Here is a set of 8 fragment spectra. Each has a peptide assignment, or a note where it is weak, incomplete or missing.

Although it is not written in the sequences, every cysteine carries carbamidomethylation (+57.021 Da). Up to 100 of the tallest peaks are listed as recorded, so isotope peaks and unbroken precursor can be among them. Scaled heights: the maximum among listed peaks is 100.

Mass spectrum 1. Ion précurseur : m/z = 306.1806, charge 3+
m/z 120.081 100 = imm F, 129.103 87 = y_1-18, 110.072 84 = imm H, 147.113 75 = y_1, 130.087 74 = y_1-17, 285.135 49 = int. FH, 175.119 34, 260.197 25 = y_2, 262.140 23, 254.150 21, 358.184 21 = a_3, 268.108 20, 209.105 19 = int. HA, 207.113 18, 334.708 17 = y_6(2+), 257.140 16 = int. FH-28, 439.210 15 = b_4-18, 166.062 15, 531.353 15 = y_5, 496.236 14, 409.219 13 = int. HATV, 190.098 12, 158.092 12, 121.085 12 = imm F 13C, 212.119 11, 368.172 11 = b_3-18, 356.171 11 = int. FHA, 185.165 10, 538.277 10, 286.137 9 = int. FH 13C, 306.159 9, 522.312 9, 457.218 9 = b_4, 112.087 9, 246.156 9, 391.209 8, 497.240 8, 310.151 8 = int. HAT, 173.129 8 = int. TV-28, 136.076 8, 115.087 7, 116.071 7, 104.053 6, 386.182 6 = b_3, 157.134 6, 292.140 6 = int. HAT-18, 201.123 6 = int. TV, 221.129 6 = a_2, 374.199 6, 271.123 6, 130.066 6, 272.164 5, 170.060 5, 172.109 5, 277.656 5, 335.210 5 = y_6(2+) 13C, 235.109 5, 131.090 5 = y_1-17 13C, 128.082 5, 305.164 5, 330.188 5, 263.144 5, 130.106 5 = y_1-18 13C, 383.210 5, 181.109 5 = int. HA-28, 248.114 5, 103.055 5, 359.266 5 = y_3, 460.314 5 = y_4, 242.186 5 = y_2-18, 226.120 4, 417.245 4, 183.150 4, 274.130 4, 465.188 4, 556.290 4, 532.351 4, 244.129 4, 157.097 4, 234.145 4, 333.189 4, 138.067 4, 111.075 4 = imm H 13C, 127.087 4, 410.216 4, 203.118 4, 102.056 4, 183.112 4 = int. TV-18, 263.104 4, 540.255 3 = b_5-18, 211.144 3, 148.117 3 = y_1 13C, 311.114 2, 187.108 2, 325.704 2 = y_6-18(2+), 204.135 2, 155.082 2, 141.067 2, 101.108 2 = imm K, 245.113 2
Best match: TFHATVIK (firm, 99%)
Modifications: none
Molecular formula: C43H69N11O11
Monoisotopic mass: 915.5178 Da
Precursor mass error: +2.4 ppm
Matched intensity: 63%
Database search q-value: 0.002
Order not fixed by the main ion series: T1-F2

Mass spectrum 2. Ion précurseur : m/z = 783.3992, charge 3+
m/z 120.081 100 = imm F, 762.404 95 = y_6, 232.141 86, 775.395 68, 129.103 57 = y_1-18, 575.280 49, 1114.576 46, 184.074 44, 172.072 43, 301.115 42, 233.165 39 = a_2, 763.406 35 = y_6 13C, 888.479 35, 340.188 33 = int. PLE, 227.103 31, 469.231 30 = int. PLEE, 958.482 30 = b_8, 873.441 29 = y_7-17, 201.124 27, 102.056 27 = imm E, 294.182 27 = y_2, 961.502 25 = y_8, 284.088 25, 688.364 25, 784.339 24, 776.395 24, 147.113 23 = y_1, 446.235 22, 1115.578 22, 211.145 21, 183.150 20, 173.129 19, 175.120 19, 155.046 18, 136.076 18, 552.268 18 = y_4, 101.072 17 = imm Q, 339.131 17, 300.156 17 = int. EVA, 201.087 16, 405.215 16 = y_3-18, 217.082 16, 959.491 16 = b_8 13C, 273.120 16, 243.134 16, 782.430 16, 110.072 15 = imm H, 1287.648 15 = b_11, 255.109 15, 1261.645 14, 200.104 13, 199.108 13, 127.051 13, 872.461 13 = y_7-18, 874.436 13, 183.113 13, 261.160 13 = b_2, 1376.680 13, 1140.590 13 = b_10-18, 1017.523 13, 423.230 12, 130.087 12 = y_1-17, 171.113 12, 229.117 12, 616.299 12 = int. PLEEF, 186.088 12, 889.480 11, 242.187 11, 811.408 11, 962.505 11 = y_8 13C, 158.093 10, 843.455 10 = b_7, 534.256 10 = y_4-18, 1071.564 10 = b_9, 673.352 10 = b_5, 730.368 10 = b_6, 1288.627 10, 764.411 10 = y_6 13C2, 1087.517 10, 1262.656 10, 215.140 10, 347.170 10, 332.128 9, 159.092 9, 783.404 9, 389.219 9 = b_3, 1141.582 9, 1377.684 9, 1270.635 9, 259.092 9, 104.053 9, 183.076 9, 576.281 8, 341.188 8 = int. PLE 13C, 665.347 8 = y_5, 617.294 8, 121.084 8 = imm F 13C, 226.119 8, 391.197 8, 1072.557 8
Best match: FIQFHGLDLSEVAQPLEEFK via the M+1 peak (firm, 99%)
Modifications: none
Molecular formula: C110H163N25O32
Monoisotopic mass: 2346.1896 Da
Matched intensity: 41%
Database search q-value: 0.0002
Order not fixed by the main ion series: F1-I2, F4-H5, S10-E11, A13-Q14

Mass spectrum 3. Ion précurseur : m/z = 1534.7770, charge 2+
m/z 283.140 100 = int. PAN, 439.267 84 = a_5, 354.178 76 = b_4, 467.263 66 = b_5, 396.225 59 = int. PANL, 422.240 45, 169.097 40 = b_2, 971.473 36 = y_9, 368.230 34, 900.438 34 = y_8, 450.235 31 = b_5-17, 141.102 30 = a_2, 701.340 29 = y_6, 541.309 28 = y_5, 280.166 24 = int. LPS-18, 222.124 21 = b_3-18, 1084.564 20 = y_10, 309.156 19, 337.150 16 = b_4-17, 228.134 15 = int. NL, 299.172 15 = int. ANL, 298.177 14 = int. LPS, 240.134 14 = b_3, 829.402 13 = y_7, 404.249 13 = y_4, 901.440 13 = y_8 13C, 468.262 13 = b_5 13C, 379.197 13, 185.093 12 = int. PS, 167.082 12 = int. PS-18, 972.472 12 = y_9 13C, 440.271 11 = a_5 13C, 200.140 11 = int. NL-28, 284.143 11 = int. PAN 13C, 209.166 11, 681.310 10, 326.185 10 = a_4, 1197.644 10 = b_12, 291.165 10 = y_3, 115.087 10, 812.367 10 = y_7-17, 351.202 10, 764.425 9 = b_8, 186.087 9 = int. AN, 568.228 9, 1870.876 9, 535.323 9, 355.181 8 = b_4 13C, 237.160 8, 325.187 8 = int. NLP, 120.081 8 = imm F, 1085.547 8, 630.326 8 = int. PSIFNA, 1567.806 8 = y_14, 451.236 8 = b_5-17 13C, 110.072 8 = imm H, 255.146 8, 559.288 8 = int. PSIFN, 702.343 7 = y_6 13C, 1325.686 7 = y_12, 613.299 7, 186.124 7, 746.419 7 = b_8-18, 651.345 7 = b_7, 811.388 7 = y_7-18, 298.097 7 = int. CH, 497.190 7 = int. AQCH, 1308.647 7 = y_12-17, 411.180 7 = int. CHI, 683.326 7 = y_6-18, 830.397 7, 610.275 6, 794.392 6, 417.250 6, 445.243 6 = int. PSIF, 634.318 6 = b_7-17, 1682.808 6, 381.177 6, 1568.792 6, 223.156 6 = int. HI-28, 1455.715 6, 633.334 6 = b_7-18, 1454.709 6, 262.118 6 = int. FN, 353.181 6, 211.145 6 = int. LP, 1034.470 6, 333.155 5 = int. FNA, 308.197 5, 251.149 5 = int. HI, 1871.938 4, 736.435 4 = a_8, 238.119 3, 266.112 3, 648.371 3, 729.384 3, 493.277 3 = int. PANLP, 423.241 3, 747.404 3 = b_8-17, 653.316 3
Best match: APANLPSIFNATSTDIEQLLAAQCHIGSK via the M+1 peak (tentative, 50%); APANLPSIFN(deam)ATSTDIEQLLAAQCHIGSK (tentative, 45%)
Deamidation and a 13C precursor both add about 1 Da.

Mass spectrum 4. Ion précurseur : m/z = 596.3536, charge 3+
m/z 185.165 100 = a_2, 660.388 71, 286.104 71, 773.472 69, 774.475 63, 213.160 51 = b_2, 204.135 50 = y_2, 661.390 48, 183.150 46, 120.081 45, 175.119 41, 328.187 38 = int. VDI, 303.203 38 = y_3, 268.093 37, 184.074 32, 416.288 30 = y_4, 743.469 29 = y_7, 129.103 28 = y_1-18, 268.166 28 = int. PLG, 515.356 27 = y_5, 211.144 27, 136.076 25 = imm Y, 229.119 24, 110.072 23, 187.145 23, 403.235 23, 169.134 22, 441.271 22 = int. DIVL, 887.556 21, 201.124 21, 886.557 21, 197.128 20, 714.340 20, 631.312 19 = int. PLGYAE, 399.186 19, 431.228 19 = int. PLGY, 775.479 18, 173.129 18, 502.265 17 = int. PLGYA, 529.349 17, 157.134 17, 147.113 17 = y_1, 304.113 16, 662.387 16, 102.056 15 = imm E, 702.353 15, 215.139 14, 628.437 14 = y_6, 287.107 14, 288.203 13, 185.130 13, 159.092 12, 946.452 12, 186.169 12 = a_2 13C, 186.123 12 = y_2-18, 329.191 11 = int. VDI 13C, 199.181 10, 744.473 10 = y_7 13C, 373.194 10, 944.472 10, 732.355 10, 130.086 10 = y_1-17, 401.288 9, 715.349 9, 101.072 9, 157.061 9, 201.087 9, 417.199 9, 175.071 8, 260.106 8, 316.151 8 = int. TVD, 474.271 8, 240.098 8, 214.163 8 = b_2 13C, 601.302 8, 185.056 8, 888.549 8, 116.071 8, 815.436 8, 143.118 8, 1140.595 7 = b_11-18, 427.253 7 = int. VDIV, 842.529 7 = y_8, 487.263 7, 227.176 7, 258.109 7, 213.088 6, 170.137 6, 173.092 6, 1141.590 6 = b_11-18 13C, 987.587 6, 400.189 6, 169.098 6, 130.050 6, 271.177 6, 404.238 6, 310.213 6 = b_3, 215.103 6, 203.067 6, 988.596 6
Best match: IVPLGYAETVDIVLVGK via the M+1 peak (firm, 99%)
Modifications: none
Molecular formula: C84H140N18O24
Monoisotopic mass: 1785.0288 Da
Matched intensity: 35%
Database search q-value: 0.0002
Order not fixed by the main ion series: I1-V2, L4-T9

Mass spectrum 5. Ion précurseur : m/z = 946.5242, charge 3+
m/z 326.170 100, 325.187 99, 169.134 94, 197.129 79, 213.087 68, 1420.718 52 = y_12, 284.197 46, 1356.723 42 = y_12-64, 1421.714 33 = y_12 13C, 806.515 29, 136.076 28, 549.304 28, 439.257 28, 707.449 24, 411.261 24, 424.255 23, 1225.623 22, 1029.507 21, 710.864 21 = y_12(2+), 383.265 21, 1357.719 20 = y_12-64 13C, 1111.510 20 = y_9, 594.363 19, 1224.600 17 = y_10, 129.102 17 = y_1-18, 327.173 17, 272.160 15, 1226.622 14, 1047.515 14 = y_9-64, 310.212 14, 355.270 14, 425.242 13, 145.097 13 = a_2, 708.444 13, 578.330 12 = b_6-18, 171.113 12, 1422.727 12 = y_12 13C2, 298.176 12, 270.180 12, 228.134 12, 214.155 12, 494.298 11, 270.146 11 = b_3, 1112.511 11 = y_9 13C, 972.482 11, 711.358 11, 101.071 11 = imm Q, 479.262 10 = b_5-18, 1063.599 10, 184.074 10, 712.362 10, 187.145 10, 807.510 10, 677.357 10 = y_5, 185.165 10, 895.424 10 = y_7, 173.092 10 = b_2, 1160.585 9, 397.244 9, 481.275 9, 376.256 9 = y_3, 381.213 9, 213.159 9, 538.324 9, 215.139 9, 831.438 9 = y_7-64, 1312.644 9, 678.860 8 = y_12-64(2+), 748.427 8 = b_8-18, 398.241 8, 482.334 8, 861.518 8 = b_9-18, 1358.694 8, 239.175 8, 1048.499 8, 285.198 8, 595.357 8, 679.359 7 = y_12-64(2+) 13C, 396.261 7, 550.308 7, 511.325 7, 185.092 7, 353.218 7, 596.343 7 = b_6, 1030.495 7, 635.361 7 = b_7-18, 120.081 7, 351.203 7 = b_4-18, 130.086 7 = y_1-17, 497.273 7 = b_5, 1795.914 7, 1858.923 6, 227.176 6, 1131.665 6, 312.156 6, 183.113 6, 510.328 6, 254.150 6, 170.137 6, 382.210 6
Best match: TAPVQVGLLVPDLIPVISEAM(ox)WDTKK via the M+1 peak (firm, 99%)
Modifications: oxidation on M21
Molecular formula: C130H214N30O38S
Monoisotopic mass: 2835.5456 Da
Matched intensity: 26%
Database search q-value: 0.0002
Order not fixed by the main ion series: T1-A2, V4-Q5, G7-I14, P15-V16, S18-E19, A20-M21, W22-D23, T24-K26

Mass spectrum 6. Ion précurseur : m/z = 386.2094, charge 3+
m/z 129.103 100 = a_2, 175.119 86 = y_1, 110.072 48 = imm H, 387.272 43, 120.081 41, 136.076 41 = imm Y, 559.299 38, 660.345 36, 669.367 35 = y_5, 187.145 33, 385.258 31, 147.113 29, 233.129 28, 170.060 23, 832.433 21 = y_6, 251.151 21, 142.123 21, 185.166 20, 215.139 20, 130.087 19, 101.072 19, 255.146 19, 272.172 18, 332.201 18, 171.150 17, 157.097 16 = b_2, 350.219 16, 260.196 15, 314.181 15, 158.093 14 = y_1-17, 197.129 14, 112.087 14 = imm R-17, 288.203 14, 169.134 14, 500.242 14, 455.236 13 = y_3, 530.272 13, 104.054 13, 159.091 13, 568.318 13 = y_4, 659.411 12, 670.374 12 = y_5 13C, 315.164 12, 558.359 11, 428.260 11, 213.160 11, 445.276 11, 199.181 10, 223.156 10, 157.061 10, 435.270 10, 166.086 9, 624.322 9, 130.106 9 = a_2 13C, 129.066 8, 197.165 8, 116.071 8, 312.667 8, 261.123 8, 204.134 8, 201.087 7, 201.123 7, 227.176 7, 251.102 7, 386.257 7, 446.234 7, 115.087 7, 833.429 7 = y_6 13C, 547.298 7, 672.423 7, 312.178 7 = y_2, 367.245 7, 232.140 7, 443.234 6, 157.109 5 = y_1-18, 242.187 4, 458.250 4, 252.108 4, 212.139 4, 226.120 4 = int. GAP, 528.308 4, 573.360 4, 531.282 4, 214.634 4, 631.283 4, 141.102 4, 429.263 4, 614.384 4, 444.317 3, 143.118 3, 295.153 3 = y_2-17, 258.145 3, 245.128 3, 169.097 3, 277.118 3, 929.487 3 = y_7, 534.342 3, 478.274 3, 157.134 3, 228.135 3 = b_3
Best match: VGAPYTLE(me)HR (good, 90%)
Modifications: methylation on E8
Molecular formula: C52H81N15O15
Monoisotopic mass: 1155.6037 Da
Precursor mass error: +2.3 ppm
Matched intensity: 32%
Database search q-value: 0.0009
Order not fixed by the main ion series: V1-G2

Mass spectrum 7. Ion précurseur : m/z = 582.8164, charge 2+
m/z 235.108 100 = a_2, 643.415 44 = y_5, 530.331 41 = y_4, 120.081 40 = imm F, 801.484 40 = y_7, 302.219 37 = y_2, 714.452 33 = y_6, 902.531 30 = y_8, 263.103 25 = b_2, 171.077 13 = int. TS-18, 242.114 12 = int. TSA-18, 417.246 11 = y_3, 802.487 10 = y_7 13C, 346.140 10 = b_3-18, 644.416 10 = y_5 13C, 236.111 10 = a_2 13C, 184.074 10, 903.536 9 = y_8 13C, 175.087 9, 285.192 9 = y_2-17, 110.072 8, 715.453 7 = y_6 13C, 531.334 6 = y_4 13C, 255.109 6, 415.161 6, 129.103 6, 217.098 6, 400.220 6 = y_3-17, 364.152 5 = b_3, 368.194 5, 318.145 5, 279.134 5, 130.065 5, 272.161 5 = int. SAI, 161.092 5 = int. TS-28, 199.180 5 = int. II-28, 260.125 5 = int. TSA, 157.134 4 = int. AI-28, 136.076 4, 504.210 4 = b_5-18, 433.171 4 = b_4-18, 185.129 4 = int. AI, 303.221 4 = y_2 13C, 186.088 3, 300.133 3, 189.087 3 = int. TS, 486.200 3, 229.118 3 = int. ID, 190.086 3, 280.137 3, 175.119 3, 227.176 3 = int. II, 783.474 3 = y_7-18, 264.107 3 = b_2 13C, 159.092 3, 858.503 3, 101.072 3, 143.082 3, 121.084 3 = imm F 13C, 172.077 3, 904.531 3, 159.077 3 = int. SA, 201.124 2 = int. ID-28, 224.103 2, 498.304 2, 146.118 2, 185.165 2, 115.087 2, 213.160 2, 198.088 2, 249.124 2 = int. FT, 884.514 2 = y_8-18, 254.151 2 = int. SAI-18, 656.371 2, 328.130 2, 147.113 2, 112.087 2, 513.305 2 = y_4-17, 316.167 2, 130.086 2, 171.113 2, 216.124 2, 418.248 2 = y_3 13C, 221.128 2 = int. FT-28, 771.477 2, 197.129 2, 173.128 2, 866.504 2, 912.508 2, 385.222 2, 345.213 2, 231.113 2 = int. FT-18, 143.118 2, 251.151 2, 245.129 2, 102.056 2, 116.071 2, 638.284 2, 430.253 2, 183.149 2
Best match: DFTSAIIDR(me)L (fair, 80%)

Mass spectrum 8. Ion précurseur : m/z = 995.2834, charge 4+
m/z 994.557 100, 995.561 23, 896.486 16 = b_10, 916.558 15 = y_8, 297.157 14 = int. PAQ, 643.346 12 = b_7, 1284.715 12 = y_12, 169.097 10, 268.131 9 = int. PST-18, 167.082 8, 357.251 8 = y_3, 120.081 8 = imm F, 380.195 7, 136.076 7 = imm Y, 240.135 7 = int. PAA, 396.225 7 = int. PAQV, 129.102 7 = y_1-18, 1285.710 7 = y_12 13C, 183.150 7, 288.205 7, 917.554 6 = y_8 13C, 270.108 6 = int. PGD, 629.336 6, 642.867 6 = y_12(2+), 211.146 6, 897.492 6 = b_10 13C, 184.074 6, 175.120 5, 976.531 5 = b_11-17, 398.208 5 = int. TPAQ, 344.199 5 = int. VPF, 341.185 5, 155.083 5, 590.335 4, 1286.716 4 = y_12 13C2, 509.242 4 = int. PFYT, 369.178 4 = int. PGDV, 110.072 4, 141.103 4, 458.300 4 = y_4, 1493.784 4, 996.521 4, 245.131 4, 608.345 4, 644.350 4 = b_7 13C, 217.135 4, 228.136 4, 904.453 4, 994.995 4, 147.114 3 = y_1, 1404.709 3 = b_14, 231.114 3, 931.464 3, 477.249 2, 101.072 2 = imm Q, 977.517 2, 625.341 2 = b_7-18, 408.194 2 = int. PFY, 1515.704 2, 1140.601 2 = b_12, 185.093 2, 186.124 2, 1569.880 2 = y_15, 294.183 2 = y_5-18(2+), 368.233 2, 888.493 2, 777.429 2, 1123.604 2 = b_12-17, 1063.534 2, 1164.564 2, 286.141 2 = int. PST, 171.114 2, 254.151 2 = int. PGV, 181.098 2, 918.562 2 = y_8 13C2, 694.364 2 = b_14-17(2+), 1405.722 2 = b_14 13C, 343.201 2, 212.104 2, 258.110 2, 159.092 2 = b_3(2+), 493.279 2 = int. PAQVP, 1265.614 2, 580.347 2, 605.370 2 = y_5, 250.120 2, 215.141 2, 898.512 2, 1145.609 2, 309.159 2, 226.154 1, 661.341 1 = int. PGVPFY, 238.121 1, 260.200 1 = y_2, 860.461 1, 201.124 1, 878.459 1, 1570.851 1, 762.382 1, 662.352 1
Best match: KTSSPAAPGVPFYTPAQVPAAGTPLPSTPGDVPTLFTPLK via the M+2 peak (good, 85%)
Modifications: none
Molecular formula: C185H287N43O54
Monoisotopic mass: 3975.1034 Da
Matched intensity: 43%
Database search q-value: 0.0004
Order not fixed by the main ion series: K1-S3, S4-A7, P8-V10, P11-F12, Y13-T14, P15-L25, P26-T28, P29-V32, P33-L35

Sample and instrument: Species sampled: Neurospora crassa. The sample: strain: FGSC 2489; genotype: wild type; medium: Vogel's salts, pre-grown on 2% sucrose; treatment: D-galacturonic acid + L-rhamnose; dose: 1 mM each; time: 2 minute. Digestion enzyme: trypsin. MS instrument: Q Exactive.